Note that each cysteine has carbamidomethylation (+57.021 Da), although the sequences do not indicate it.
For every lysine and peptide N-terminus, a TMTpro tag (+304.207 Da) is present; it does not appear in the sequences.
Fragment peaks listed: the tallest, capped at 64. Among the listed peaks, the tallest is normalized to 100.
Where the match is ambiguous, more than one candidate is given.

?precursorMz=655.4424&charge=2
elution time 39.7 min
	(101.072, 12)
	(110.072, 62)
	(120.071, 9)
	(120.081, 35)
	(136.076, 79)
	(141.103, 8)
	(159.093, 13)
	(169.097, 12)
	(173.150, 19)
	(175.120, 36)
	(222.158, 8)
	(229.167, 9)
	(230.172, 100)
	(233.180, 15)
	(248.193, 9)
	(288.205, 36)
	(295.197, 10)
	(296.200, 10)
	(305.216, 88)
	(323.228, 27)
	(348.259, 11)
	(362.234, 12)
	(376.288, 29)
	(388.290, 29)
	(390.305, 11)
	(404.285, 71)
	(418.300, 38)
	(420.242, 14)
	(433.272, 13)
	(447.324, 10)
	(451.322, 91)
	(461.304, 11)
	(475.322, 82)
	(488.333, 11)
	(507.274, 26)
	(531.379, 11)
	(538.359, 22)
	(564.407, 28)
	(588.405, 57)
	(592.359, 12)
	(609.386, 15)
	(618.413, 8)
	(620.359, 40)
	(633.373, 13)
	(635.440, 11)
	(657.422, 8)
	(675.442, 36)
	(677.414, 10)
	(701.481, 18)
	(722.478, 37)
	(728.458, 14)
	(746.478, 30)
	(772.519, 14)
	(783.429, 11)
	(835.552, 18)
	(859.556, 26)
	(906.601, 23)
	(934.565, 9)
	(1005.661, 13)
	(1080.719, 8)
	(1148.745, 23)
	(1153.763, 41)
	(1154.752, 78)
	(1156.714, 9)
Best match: VALSALK 98%
Mods: only the fixed ones
Chemical formula: C48[13C]14H110N10[15N]4O15
Precursor error: +5.8 ppm
Intensity explained: 37%
Bond coverage: 6 of 6
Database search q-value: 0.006
Source protein: Rho-related GTP-binding protein RhoF (Rhof, Q8BYP3)
Observed mass: 1308.870 Da
Order taken from the database: none
Peaks accounted for: y1 at 451.322, y2 at 564.407, y3 at 635.440, y4 at 722.478, y6 at 906.601, b1 at 404.285, b2 at 475.322, b3 at 588.405, b4 at 675.442, b5 at 746.478, b6 at 859.556, y3-NH3 at 618.413, b4-H2O at 657.422, a1 at 376.288, a2 at 447.324, tag ion at 305.216

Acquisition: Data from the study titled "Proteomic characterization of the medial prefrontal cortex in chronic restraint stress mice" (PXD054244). The sample material stems from Mus musculus. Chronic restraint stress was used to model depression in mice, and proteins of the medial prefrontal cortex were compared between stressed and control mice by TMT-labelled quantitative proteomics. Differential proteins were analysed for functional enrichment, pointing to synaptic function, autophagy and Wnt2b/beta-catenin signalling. Recorded for this sample: material: medial prefrontal cortex. Protein cleavage by trypsin. Instrument = Orbitrap Fusion Lumos.